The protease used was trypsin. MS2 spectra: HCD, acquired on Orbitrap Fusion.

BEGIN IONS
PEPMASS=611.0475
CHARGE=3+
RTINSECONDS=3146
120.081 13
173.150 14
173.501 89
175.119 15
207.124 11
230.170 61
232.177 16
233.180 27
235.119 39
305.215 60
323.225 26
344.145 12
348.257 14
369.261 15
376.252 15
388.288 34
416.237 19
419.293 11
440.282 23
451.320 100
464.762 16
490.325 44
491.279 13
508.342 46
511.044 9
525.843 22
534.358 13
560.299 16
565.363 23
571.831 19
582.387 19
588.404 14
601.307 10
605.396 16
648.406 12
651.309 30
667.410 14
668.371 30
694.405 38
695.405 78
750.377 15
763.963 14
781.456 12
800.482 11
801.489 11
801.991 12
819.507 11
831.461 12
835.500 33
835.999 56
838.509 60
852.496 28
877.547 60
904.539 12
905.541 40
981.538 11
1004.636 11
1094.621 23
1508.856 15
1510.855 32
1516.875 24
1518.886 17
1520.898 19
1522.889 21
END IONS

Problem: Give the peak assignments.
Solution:
tag ion	305.215
b1++	369.261
y1+	451.320
b3++	490.325
y2+	508.342
b4++	525.843
b5++	582.387
y3+	668.371
y4+	781.456
y5+	852.496
y6+	981.538
y7+	1094.621

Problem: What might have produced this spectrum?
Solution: (tmtpro)-K(tmtpro)LEALC(cam)GK(tmtpro)
Reliability: 99%
Alternatives: none

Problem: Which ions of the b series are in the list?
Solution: b1, b3, b4 and b5.

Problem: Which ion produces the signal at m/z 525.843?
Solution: The ion at m/z 525.843 is b4++, corresponding to the first 4 residues (KLEA), charge 2+.

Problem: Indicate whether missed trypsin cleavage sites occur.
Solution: The enzyme failed to cut after K1, giving a count of 1.